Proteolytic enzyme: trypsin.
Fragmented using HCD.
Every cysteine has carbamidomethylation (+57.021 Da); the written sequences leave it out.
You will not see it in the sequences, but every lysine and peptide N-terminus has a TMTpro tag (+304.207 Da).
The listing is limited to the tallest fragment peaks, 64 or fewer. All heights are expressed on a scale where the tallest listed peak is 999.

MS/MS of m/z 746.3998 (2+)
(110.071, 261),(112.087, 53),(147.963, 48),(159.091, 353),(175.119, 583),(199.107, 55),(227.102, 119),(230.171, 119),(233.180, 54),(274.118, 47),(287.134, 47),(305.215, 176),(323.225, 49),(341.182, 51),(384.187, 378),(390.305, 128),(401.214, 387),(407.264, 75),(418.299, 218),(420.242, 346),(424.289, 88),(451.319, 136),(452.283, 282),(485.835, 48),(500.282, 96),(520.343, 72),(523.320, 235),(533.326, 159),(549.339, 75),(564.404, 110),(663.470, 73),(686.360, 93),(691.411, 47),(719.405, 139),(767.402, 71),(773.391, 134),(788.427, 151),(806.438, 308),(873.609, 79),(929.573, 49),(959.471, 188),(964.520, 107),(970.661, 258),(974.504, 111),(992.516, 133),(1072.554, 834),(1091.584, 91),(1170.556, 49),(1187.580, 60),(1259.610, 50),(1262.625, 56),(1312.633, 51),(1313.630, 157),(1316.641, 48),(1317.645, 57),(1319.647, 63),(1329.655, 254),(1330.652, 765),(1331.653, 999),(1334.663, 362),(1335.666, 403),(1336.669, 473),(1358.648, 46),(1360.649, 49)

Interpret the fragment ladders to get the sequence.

In neutral form, the 2+ precursor at m/z 746.3998 has a mass of 1490.785 Da.

y ladder (C-terminus first), start = water + proton (19.018):
y1 175.119: +156.101 = R
y3 401.214: +226.095 = a gap consistent with E + P
y4 500.282: +99.068 = V
y5 686.360: +186.078 = W
y6 773.391: +87.031 = S
y7 959.471: +186.080 = W
y8 1072.554: +113.083 = L/I
Difference between MH+ and the last y ion: 419.24 = D with the terminal +304.21

b series, N-terminal end first, starting from the mass of a proton (1.007):
b1 420.242: +419.235 = D with the terminal +304.21
b2 533.326: +113.084 = L/I
b3 719.405: +186.079 = W
b4 806.438: +87.033 = S
b5 992.516: +186.078 = W
b6 1091.584: +99.068 = V
From the end of the b ladder to the whole peptide (MH+, less water): 382.20 = residues not identified by this step

What the steps support is DLWSWV{226.095}R; they leave the rest open. Read L as L or I.

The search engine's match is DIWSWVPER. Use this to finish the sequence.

PE accounts for the 226.095 gap (calc. 226.095).
The peptide's calculated mass is 1490.784 Da.

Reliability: 99%
Marked peaks: 112.09 -> R-NH3 immonium, 159.09 -> W immonium, 175.12 -> y1, 287.13 -> y2-NH3, 305.22 -> cleaved tag, 384.19 -> y3-NH3, 401.21 -> y3, 420.24 -> b1, 500.28 -> y4, 533.33 -> b2, 686.36 -> y5, 691.41 -> a3, 719.41 -> b3, 773.39 -> y6, 788.43 -> b4-H2O, 806.44 -> b4, 959.47 -> y7, 964.52 -> a5, 974.50 -> b5-H2O, 992.52 -> b5, 1072.55 -> y8, 1091.58 -> b6